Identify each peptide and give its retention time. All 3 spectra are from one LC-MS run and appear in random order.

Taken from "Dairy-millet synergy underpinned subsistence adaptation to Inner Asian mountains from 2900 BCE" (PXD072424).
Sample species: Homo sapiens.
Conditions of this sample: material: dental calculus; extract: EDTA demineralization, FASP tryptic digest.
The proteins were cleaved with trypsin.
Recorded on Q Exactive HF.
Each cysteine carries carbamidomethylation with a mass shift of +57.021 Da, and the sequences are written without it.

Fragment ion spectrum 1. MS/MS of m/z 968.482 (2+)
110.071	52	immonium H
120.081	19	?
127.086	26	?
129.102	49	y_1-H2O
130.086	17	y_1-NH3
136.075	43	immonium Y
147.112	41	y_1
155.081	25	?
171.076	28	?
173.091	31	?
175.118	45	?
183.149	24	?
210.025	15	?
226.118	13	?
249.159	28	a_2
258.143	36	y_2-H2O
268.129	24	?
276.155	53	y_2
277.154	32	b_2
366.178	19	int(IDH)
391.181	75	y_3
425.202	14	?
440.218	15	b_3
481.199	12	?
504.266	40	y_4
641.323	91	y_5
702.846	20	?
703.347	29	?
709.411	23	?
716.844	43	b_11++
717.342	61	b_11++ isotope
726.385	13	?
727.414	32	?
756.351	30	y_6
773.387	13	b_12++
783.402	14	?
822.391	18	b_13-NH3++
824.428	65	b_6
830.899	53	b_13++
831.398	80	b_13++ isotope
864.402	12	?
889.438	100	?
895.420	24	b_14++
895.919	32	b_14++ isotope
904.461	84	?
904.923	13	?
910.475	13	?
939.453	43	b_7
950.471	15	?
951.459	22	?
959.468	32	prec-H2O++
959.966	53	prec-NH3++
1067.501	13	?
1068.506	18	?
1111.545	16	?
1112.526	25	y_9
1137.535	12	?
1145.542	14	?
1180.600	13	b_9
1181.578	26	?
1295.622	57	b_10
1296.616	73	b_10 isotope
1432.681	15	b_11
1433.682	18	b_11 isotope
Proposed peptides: {"YLYLRN[Deamidated]N[Deamidated]QIDHIDEK": "probable, 95%"}
Retention time: 37.1 min

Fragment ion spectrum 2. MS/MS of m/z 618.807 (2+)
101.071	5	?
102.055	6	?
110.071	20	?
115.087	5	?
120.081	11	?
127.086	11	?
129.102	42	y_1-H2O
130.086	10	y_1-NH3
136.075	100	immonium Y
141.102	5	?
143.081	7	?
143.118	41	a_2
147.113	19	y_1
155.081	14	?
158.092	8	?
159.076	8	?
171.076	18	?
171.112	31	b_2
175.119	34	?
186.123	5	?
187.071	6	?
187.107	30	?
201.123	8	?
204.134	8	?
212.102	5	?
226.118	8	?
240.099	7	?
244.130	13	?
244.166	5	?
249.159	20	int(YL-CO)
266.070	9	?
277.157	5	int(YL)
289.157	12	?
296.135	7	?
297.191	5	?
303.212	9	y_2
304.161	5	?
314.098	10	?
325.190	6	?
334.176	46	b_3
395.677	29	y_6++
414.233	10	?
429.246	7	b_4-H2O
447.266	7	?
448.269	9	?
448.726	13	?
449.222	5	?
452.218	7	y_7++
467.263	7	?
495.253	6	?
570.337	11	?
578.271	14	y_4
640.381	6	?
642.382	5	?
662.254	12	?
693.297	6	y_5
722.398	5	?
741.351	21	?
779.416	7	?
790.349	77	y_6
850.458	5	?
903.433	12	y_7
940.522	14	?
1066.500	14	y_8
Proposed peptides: {"AVYLPN[Deamidated]CDRK": "confident, 99%"}
Retention time: 26.7 min

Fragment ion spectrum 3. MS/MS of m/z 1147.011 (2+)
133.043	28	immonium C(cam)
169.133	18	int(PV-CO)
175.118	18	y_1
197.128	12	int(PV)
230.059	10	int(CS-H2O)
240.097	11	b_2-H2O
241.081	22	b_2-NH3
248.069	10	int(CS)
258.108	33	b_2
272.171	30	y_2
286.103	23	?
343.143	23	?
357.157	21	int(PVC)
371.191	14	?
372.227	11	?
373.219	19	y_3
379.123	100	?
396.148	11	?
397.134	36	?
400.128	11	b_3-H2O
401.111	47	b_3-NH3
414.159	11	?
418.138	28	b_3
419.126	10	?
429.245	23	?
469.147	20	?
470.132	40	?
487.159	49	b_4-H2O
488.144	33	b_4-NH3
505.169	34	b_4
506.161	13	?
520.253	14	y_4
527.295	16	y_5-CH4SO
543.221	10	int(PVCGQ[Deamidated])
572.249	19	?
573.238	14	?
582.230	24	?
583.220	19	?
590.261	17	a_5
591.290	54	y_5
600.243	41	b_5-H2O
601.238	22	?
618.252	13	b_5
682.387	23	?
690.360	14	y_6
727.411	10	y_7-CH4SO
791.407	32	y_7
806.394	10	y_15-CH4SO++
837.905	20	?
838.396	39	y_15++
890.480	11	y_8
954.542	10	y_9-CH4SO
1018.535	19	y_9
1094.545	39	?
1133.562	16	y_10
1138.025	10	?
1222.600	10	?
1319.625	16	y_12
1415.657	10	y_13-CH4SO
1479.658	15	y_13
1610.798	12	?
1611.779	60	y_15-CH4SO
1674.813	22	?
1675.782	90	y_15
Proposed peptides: {"QECSIPVCGQ[Deamidated]DQVTVAM[Oxidation]TPR": "confident, 98%"}
Retention time: 36.6 min